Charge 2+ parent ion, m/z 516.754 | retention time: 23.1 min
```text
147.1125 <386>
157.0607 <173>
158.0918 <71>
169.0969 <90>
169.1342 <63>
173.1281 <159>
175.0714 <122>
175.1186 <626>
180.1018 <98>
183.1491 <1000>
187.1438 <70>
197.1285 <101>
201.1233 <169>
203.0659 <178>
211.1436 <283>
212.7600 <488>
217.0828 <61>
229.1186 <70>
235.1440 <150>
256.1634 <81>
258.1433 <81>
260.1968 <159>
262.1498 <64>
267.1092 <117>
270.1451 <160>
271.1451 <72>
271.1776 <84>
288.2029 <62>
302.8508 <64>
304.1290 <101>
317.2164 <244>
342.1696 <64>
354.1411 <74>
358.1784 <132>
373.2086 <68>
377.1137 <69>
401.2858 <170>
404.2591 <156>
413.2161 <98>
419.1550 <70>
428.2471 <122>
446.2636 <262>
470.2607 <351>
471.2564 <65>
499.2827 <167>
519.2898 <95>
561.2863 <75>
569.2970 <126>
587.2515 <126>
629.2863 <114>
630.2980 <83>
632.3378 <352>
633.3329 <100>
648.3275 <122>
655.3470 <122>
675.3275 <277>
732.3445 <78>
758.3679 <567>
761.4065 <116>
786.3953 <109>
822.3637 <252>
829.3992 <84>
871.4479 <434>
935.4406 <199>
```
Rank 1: PLM[+15.9949]NDEGLK (0.99)
PTMs: oxidation on M3; Formula: C43H73N11O16S; Intensity explained: 42%; Backbone bonds with an ion: 8 of 8; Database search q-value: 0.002; Source protein: Aldehyde dehydrogenase, dimeric NADP-preferring (ALDH3A1, P30838); Precursor neutral mass: 1031.493 Da
Explained peaks:
147.1125: y1
183.1491: a2
211.1436: b2
260.1968: y2
317.2164: y3
358.1784: b3
377.1137: internal M[+15.9949]ND
428.2471: y4-H2O
446.2636: y4
561.2863: y5
587.2515: b5
675.3275: y6
758.3679: y7-CH4SO
822.3637: y7
871.4479: y8-CH4SO
935.4406: y8

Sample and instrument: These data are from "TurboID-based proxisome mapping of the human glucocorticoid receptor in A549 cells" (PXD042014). Sample: Homo sapiens. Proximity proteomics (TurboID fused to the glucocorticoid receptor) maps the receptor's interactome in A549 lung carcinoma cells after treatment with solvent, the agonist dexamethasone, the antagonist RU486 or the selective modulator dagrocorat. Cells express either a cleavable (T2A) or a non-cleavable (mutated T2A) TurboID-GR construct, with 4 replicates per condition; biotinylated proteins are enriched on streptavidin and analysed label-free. The protease here was trypsin. Acquired on Q Exactive HF with HCD.